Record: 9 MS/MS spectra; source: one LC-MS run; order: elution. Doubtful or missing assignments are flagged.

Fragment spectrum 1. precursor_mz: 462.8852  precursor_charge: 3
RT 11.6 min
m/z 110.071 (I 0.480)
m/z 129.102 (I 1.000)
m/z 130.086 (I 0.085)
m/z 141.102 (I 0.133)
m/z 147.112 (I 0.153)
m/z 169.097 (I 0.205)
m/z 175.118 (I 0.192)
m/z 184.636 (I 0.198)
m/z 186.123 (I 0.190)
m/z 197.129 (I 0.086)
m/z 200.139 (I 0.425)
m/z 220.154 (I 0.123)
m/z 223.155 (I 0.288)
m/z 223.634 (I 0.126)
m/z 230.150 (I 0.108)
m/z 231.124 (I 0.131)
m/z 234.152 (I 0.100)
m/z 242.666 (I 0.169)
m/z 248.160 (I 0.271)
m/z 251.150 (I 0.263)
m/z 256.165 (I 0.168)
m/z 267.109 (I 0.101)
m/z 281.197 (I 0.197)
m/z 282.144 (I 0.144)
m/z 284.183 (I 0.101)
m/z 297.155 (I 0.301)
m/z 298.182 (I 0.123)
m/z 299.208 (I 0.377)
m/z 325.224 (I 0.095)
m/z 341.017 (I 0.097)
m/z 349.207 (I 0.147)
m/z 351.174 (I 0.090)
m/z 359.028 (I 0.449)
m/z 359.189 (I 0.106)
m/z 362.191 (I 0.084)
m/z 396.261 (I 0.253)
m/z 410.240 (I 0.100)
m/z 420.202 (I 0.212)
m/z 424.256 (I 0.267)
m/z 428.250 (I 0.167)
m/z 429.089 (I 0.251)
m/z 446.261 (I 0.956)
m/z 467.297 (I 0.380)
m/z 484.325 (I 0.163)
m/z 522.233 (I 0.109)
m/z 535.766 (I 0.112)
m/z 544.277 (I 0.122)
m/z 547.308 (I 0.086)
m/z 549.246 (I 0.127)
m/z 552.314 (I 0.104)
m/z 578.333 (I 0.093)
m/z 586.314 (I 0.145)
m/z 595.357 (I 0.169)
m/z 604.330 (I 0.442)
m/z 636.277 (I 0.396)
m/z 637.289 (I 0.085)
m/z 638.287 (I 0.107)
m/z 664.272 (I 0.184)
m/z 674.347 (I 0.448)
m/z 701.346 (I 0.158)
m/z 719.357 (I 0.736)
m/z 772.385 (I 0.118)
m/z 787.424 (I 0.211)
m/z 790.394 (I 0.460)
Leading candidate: NTKHEIS(+27.99)EMNR
P(correct): 15%
Not ruled out: NTK(+27.99)HEISEMNR - 10%; NT(+27.99)KHEISEMNR - 5%
Peak assignments, assuming the first:
m/z 110.071: imm. H
m/z 175.118: y1
m/z 362.191: b6++
m/z 420.202: y3
m/z 522.233: y8++
m/z 549.246: y4
m/z 664.272: y5

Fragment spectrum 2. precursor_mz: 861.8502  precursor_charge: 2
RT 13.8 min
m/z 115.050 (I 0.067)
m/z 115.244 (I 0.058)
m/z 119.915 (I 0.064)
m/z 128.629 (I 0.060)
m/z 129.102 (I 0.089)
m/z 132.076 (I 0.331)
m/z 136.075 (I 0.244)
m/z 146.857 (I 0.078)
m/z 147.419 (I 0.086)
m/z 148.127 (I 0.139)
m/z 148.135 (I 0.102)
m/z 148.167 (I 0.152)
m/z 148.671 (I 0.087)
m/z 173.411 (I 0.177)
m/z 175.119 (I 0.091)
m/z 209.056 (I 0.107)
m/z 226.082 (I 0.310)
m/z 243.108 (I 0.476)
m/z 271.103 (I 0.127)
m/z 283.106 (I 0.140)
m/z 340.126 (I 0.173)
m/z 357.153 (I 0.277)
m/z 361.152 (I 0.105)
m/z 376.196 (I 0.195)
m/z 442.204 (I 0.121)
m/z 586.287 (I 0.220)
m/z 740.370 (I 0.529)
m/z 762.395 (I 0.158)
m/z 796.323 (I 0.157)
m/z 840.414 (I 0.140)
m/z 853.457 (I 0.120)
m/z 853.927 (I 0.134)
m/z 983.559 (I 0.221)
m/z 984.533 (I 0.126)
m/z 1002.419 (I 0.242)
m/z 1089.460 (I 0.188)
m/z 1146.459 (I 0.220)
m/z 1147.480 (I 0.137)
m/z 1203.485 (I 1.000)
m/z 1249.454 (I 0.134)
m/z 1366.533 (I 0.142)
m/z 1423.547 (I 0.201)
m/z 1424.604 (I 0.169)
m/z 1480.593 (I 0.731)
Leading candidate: NQGGYGGSS(+27.99)SSSSYGSGR
P(correct): 15%
Not ruled out: NQGGYGGSSS(+27.99)SSSYGSGR - 15%; NQGGYGGSSSS(+27.99)SSYGSGR - 15%; NQGGYGGSSSSS(+27.99)SYGSGR - 15%
Peak assignments, assuming the first:
m/z 115.050: int GG
m/z 136.075: imm. Y
m/z 175.119: y1
m/z 226.082: b2-NH3
m/z 243.108: b2
m/z 283.106: b3-NH3
m/z 340.126: b4-NH3
m/z 357.153: b4
m/z 376.196: y4
m/z 796.323: y17-NH3++
m/z 1002.419: y10
m/z 1089.460: y11
m/z 1146.459: y12
m/z 1203.485: y13
m/z 1366.533: y14
m/z 1423.547: y15
m/z 1480.593: y16

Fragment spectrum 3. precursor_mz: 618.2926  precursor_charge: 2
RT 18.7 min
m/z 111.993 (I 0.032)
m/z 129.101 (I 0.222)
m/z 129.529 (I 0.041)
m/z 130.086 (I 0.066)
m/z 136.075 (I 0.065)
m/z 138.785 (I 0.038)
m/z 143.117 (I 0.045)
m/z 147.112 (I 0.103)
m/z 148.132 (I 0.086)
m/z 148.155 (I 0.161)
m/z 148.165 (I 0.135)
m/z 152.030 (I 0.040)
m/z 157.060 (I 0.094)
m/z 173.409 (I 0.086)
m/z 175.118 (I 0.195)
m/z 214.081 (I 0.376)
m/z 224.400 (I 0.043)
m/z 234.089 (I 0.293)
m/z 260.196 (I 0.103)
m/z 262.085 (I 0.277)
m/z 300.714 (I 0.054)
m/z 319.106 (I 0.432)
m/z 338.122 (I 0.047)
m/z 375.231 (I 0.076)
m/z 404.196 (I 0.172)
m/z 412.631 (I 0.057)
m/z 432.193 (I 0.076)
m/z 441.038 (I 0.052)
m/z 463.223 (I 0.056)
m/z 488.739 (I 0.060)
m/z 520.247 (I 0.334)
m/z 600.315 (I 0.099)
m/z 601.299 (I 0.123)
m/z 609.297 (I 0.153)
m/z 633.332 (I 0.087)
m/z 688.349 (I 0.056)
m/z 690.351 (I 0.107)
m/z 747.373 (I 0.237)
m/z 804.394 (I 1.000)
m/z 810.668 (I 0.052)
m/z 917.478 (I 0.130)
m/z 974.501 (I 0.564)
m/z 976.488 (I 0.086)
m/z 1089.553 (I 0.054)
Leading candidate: SC[+71.0371]GIGGGIGGGSSR
P(correct): 90%
Not ruled out: nothing close
Peak assignments:
m/z 175.118: y1
m/z 234.089: a2
m/z 262.085: b2
m/z 319.106: b3
m/z 404.196: a4
m/z 432.193: b4
m/z 463.223: y5
m/z 520.247: y6
m/z 633.332: y7
m/z 690.351: y8
m/z 747.373: y9
m/z 804.394: y10
m/z 917.478: y11
m/z 974.501: y12

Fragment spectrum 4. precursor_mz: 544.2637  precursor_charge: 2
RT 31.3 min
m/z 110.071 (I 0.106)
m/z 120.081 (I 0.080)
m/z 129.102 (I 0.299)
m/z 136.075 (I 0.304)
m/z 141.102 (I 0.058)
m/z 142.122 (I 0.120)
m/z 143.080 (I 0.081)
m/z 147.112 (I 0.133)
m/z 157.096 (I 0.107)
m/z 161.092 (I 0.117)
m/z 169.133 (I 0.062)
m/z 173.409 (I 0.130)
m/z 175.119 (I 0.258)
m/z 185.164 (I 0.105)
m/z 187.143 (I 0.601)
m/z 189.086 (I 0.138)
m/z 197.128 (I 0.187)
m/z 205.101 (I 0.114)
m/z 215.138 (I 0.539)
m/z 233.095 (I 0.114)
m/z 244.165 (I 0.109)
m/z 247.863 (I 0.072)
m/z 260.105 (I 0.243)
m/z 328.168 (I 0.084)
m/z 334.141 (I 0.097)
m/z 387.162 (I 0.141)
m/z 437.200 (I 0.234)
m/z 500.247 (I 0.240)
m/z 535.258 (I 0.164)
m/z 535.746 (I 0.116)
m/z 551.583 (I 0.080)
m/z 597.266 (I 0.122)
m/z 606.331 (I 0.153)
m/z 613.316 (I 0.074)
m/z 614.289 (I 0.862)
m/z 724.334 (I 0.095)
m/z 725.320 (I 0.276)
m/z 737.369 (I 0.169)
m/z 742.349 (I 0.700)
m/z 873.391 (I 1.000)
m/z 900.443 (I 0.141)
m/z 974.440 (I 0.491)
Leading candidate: ITMQNLN(-17.03)DR
P(correct): 35%
Not ruled out: LTMQNLN(-17.03)DR - 35%
Peak assignments, assuming the first:
m/z 175.119: y1
m/z 187.143: a2
m/z 197.128: b2-H2O
m/z 205.101: int TM-CO
m/z 215.138: b2
m/z 233.095: int TM
m/z 260.105: int MQ
m/z 328.168: b3-H2O
m/z 387.162: y3
m/z 437.200: y7++
m/z 500.247: y4
m/z 535.258: precursor-H2O++
m/z 535.746: precursor-NH3++
m/z 597.266: y5-NH3
m/z 614.289: y5
m/z 724.334: y6-H2O
m/z 725.320: y6-NH3
m/z 742.349: y6
m/z 873.391: y7
m/z 974.440: y8

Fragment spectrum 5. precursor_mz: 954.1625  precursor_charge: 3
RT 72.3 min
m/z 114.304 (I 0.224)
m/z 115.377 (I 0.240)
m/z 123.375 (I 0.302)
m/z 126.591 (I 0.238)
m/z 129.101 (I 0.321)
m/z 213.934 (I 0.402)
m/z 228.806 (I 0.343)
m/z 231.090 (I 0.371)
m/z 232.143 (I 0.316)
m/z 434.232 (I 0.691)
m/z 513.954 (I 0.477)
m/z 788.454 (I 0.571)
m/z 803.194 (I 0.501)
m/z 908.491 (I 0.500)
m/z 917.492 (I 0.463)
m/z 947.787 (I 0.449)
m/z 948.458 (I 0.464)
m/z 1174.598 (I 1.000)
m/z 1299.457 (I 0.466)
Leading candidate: KKEVNQDILENTSSVEQELQITTGR as its M+1 isotope
P(correct): 85%
Not ruled out: nothing close
PTMs: none | Calculated monoisotopic mass: 2858.4621 Da | Backbone bonds with an ion: 6 of 24 | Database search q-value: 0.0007
Peak assignments:
m/z 129.101: b2++
m/z 232.143: y2
m/z 434.232: y4
m/z 788.454: y7
m/z 917.492: y8
m/z 1174.598: y10

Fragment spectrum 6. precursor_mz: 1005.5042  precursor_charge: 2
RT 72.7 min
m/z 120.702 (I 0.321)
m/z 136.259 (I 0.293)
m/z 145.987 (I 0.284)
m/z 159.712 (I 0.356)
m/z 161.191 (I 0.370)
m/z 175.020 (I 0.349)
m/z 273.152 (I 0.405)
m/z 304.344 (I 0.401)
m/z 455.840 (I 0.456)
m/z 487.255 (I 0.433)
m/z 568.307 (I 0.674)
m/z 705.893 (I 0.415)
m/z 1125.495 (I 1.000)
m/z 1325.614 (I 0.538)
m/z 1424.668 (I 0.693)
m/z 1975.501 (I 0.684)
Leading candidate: TVTNAVVTVPAYFNDS(+27.99)QR
P(correct): 35%
Not ruled out: nothing close
Peak assignments:
m/z 487.255: b5
m/z 568.307: b6-H2O
m/z 1125.495: y9
m/z 1325.614: y11
m/z 1424.668: y12

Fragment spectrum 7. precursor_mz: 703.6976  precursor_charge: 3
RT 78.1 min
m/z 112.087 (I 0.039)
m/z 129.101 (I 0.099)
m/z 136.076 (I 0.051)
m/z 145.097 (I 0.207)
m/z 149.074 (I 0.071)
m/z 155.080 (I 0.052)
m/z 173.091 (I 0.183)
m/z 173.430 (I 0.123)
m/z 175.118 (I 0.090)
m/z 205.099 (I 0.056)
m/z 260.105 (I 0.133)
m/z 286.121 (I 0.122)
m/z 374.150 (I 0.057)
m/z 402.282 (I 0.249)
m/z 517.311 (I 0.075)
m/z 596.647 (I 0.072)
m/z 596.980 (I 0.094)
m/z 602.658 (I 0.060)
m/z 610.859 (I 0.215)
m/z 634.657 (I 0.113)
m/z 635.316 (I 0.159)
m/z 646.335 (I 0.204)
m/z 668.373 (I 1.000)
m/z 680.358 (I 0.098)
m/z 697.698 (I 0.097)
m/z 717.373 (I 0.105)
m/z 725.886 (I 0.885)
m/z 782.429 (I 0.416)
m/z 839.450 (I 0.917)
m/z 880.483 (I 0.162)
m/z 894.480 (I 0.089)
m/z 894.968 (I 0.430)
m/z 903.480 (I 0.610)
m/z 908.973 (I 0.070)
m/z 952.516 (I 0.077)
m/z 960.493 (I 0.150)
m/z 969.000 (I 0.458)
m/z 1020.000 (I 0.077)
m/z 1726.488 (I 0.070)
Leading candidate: ATMQNLN(+0.98)DRLASYLDKVR
P(correct): 99%
Not ruled out: nothing close
PTMs: deamidation on N7 | Calculated monoisotopic mass: 2108.0684 Da | Precursor error: +1.2 ppm | Backbone bonds with an ion: 11 of 17 | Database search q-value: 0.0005
Peak assignments:
m/z 112.087: imm. R-NH3
m/z 136.076: imm. Y
m/z 145.097: a2
m/z 155.080: b2-H2O
m/z 173.091: b2
m/z 175.118: y1
m/z 260.105: int MQ
m/z 286.121: b3-H2O
m/z 374.150: int MQN
m/z 402.282: y3
m/z 517.311: y4
m/z 602.658: y15+++
m/z 610.859: y10++
m/z 646.335: y16+++
m/z 668.373: y11++
m/z 697.698: precursor-H2O+++
m/z 717.373: y12-NH3++
m/z 725.886: y12++
m/z 782.429: y13++
m/z 839.450: y14++
m/z 880.483: y7
m/z 894.480: y15-H2O++
m/z 894.968: y15-NH3++
m/z 903.480: y15++
m/z 960.493: y16-NH3++
m/z 969.000: y16++

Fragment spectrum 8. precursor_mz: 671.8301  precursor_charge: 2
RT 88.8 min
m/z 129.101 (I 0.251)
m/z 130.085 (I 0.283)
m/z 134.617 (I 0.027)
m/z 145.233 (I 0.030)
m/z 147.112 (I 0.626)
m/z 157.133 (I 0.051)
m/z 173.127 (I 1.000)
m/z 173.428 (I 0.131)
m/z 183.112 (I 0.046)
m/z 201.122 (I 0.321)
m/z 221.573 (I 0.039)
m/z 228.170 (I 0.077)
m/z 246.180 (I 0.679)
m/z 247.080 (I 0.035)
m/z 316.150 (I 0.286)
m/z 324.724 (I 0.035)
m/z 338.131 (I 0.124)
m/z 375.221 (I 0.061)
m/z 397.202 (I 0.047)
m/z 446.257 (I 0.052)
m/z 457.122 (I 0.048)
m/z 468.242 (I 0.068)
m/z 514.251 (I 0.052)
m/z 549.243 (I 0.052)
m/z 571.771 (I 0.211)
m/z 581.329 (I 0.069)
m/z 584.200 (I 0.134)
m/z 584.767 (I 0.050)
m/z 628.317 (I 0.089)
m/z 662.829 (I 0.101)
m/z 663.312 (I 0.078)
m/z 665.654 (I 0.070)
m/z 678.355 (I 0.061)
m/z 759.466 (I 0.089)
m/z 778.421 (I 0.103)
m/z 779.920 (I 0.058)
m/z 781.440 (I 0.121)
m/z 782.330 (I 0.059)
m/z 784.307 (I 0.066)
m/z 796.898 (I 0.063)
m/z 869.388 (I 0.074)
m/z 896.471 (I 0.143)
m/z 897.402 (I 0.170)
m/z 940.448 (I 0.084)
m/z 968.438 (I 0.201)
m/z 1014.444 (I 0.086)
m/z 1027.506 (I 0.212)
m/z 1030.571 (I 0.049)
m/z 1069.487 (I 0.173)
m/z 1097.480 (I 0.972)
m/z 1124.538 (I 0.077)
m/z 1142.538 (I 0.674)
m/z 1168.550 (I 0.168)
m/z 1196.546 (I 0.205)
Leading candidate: SLDMDSIIAEVK with a sodium ion in place of a proton (+21.982 Da); the site is not settled
P(correct): 90%
Not ruled out: nothing close
Peak assignments:
m/z 129.101: y1-H2O
m/z 130.085: y1-NH3
m/z 147.112: y1
m/z 173.127: a2
m/z 183.112: b2-H2O
m/z 201.122: b2
m/z 228.170: y2-H2O
m/z 246.180: y2
m/z 316.150: b3
m/z 338.131: int D(+21.98)SI
m/z 375.221: y3
m/z 446.257: y4
m/z 514.251: y9++
m/z 571.771: y10++
m/z 584.200: b5
m/z 628.317: y11++
m/z 662.829: precursor-H2O++
m/z 663.312: precursor-NH3++
m/z 759.466: y7
m/z 784.307: b7
m/z 896.471: y8
m/z 897.402: b8
m/z 968.438: b9
m/z 1027.506: y9
m/z 1069.487: a10
m/z 1097.480: b10
m/z 1124.538: y10-H2O
m/z 1142.538: y10
m/z 1168.550: a11
m/z 1196.546: b11

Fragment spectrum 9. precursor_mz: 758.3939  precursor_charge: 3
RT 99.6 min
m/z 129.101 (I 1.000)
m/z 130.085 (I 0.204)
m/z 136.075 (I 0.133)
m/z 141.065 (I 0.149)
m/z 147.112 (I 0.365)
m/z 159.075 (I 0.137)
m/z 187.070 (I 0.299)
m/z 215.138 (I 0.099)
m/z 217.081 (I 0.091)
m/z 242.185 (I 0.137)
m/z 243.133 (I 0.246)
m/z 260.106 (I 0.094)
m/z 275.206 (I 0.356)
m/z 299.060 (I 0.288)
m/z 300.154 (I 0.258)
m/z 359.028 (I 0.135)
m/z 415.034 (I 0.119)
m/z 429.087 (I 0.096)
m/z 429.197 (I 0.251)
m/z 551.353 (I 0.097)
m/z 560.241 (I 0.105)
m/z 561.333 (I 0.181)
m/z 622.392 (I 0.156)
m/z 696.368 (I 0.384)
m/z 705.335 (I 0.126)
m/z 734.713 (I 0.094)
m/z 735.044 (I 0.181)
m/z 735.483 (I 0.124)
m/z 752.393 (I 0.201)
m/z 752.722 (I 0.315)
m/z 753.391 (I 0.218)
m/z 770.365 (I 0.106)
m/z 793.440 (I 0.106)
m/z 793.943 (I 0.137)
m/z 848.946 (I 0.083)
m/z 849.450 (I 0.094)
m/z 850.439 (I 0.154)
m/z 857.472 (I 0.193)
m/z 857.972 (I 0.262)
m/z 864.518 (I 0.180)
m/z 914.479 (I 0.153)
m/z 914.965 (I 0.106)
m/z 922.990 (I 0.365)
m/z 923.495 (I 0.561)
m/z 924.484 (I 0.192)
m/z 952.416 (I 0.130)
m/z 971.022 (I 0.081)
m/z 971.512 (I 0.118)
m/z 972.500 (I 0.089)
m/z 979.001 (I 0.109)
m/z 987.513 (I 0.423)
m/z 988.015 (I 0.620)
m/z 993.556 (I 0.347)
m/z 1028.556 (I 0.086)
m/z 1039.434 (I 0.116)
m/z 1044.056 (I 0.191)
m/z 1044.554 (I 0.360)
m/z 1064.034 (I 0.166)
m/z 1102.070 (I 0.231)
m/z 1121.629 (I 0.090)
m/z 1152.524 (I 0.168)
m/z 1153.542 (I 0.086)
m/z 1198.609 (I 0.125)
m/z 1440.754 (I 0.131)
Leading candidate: ADLEMQIESLKEELAYLKK with a sodium ion in place of a proton (+21.982 Da); the site is not settled
P(correct): 90%
Not ruled out: nothing close
Peak assignments:
m/z 129.101: y1-H2O
m/z 130.085: y1-NH3
m/z 136.075: imm. Y
m/z 147.112: y1
m/z 159.075: a2
m/z 187.070: b2
m/z 215.138: int LE-CO
m/z 242.185: int LK
m/z 243.133: int LE
m/z 260.106: int MQ
m/z 275.206: y2
m/z 300.154: b3
m/z 429.197: b4
m/z 551.353: y4
m/z 560.241: b5
m/z 561.333: y9++
m/z 622.392: y5
m/z 696.368: y17+++
m/z 705.335: b12++
m/z 734.713: y18+++
m/z 735.044: y18+++ isotope
m/z 735.483: y6
m/z 752.393: precursor-H2O+++
m/z 752.722: precursor-NH3+++
m/z 793.440: y13++
m/z 793.943: y13++ isotope
m/z 848.946: y14-NH3++
m/z 849.450: y14-NH3++ isotope
m/z 857.472: y14++
m/z 857.972: y14++ isotope
m/z 864.518: y7
m/z 914.479: y15-NH3++
m/z 922.990: y15++
m/z 923.495: y15++ isotope
m/z 952.416: b8
m/z 979.001: y16-NH3++
m/z 987.513: y16++
m/z 988.015: y16++ isotope
m/z 993.556: y8
m/z 1039.434: b9
m/z 1044.056: y17++
m/z 1044.554: y17++ isotope
m/z 1064.034: b18++
m/z 1152.524: b10

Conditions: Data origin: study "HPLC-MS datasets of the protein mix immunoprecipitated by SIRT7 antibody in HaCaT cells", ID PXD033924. The sample is from Homo sapiens. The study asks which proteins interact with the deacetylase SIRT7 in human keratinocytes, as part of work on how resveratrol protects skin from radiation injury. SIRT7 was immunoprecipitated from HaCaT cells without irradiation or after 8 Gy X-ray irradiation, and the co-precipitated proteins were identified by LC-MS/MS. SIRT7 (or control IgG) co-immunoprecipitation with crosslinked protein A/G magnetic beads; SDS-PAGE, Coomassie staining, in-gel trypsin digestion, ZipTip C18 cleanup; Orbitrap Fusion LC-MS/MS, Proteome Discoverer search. Recorded for this sample: strain: HaCaT; material: keratinocyte cell lysate; medium: DMEM with 10% fetal bovine serum. Proteolytic enzyme: trypsin. Instrument and fragmentation method: Orbitrap Fusion, HCD.